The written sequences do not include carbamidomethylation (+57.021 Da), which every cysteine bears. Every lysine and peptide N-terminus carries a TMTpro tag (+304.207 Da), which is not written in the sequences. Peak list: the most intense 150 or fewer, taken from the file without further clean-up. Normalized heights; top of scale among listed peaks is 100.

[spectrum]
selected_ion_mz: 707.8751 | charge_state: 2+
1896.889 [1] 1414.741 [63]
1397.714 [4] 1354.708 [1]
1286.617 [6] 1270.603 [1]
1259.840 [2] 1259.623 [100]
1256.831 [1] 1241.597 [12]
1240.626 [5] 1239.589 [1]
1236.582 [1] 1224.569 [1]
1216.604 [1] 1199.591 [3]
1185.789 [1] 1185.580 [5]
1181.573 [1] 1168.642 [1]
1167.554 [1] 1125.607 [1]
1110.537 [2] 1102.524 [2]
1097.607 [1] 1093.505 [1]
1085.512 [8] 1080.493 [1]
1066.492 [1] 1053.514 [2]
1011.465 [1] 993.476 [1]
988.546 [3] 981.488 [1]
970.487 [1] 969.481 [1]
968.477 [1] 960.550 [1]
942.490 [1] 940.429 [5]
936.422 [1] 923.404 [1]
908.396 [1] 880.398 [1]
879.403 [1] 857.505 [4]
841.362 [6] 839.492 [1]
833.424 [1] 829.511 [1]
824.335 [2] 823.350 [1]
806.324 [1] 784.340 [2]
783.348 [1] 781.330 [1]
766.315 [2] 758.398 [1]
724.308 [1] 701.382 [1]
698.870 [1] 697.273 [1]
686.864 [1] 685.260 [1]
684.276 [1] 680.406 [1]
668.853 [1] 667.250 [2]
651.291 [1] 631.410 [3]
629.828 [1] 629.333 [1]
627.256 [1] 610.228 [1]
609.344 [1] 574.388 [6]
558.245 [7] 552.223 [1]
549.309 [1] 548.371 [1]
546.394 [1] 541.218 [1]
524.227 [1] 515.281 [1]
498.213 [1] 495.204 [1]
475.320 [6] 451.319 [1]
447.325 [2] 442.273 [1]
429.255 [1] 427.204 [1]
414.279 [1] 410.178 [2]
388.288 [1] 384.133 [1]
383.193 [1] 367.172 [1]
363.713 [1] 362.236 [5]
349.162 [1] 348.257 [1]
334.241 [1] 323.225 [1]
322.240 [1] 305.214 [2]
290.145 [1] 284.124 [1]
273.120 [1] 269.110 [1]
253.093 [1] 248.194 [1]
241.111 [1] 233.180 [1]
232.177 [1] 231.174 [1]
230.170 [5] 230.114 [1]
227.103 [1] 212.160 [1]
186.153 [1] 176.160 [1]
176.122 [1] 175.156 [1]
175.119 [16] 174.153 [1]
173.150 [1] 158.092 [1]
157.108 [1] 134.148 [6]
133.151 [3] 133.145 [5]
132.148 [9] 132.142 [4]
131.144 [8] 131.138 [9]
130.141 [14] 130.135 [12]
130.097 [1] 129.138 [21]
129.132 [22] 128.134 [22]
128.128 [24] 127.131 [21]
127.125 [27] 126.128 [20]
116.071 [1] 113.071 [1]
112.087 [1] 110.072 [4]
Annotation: 1414.741 (p), 127.125 (reporter ion), 128.128 (reporter ion), 128.134 (reporter ion), 129.132 (reporter ion), 129.138 (reporter ion), 127.131 (reporter ion), 126.128 (reporter ion), 175.119 (y1), 130.141 (reporter ion), 130.135 (reporter ion), 132.148 (reporter ion), 131.138 (reporter ion), 131.144 (reporter ion), 558.245 (y4), 475.320 (b2), 841.362 (y7), 574.388 (b3), 134.148 (reporter ion), 940.429 (y8), 133.145 (reporter ion), 1240.626 (b9), 362.236 (b1), 857.505 (b6), 132.142 (reporter ion), 110.072 (immonium H), 133.151 (reporter ion), 988.546 (b7), 631.410 (b4), 784.340 (y6), 824.335 (y7-NH3), 447.325 (a2), 1053.514 (y9), 410.178 (y3-NH3), 305.214 (tag ion), 427.204 (y3), 290.145 (y2), 112.087 (immonium R-NH3), 1125.607 (b8), 698.870 (p-H2O++), 541.218 (y4-NH3), 960.550 (a7), 158.092 (y1-NH3), 923.404 (y8-NH3), 546.394 (a3), 829.511 (a6), 610.228 (internal-PEMHD), 284.124 (internal-GPE), 176.122 (y1 13C), 384.133 (internal-MHD), 334.241 (a1), 157.108 (y1-H2O), 273.120 (y2-NH3), 1097.607 (a8), 383.193 (internal-VGPE), 495.204 (internal-PEMH), 839.492 (b6-H2O), 823.350 (y7-H2O)
Plausible peptides:
  GIVGPEMHDR (0.99)
Modifications: only the fixed ones
Molecular formula: C54[13C]7H100N16[15N]2O18S
Matched intensity: 67%
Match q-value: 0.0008
Source protein: Plectin isoform X1 (LOC103048428, A0A9F3QTW4)

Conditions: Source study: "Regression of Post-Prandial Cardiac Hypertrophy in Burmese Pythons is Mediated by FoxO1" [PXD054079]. The sample analysed here came from Python bivittatus. Sample details: material: heart ventricle tissue; mixed: pooled feeding timepoints (TMT multiplex). Proteins were subjected to digestion with trypsin. The instrument used was Q Exactive HF-X. Where isotope peaks gave a fragment's charge, it was converted to its singly charged m/z.